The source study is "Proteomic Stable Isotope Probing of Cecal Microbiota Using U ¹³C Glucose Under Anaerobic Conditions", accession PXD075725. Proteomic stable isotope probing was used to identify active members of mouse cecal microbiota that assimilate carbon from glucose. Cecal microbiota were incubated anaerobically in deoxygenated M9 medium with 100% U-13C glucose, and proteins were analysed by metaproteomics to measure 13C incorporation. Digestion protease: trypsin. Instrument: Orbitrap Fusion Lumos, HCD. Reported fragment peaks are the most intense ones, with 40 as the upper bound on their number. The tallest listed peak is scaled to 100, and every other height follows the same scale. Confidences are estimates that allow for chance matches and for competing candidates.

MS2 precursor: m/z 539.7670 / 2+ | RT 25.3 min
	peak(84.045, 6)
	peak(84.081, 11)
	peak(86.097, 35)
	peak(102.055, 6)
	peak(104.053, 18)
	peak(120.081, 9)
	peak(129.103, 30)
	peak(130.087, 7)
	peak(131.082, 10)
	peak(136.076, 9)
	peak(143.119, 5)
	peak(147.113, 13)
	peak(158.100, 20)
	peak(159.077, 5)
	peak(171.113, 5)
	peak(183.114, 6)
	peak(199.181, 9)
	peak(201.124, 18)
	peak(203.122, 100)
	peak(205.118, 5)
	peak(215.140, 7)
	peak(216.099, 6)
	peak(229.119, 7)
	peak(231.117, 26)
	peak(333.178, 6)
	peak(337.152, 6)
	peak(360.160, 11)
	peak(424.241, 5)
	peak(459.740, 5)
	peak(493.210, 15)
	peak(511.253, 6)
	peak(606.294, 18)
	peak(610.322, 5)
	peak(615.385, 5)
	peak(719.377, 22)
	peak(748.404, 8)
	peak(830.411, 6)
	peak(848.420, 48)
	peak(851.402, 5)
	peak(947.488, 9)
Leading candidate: MVEIIC(+57.02)GEK (confidence 99%)
PTMs: carbamidomethylation on C6; Chemical formula: C45H79N11O15S2; Calculated mass: 1077.5199 Da; Precursor error: -0.4 ppm; Explained intensity: 75%; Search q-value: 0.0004
Fragment matches: 203.122: a2; 848.420: y7; 86.097: immonium L/I; 129.103: y1-18; 231.117: b2; 719.377: y6; 606.294: y5; 104.053: immonium M; 201.124: int(VE-28); 493.210: y4; 147.113: y1; 360.160: b3; 84.081: immonium K-17; 947.488: y8; 130.087: y1-17; 229.119: int(VE); 333.178: y3; 84.045: immonium E-18; 830.411: y7-18; 102.055: immonium E